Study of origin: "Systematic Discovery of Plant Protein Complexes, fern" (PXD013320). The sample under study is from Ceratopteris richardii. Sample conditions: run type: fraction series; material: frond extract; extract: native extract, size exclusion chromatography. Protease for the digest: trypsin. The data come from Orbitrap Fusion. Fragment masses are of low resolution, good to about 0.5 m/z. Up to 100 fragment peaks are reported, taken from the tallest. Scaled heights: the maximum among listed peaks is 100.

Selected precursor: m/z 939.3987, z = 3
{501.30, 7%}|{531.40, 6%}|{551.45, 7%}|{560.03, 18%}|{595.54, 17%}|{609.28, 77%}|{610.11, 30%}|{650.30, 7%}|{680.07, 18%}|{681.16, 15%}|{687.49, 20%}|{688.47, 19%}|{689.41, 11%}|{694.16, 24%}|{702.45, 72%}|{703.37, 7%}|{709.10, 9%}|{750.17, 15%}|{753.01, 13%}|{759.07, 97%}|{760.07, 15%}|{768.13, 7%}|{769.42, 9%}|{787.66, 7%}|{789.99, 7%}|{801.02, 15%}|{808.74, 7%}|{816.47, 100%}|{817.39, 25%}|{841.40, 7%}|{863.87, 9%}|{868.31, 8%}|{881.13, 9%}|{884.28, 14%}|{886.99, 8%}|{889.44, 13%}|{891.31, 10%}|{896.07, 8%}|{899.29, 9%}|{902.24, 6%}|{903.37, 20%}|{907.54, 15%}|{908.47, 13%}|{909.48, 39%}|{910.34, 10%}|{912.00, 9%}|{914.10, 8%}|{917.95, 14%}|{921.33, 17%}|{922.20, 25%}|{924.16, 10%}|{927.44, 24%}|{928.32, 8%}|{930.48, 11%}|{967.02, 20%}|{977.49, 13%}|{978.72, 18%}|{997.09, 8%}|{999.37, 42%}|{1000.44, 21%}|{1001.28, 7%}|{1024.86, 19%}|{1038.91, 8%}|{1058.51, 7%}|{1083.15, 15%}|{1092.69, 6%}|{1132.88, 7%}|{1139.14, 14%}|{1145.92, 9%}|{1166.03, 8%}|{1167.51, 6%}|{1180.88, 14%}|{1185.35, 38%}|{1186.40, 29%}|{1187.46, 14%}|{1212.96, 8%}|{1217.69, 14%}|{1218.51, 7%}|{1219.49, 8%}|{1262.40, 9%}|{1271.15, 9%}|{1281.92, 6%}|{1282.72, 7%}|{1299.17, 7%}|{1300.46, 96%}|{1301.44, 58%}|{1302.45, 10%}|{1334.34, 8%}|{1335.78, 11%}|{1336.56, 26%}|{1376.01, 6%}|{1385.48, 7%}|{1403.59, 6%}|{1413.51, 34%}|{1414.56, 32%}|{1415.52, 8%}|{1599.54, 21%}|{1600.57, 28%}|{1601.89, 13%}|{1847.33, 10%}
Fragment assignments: [(769.42, "y6"), (884.28, "y7"), (999.37, "y8"), (1185.35, "y9"), (1300.46, "y10"), (1413.51, "y11"), (1599.54, "y12"), (889.44, "b8"), (609.28, "b11^2"), (1403.59, "b12"), (702.45, "b12^2"), (759.07, "b13^2"), (816.47, "b14^2"), (909.48, "b15^2"), (967.02, "b16^2"), (1139.14, "b19^2"), (1271.15, "b21^2"), (1335.78, "b22^2"), (1385.48, "b12-H2O"), (1180.88, "b20-NH3^2 or b20-H2O^2"), (1000.44, "y8 iso1"), (1186.40, "y9 iso1"), (1301.44, "y10 iso1"), (1414.56, "y11 iso1")]
Sequence: SENVNHAHDNVWIDWDDNDTYEK - 0.99
Molecular formula: C121H166N34O45
Calculated mass: 2815.1746 Da
Explained intensity: 49%
Bonds covered: 11 of 22
Protein: Heterokaryon incompatibility domain-containing protein (KP509_17G057800, A0A8T2SX82)
Protein positions: 203-225
Protein's organism: Ceratopteris richardii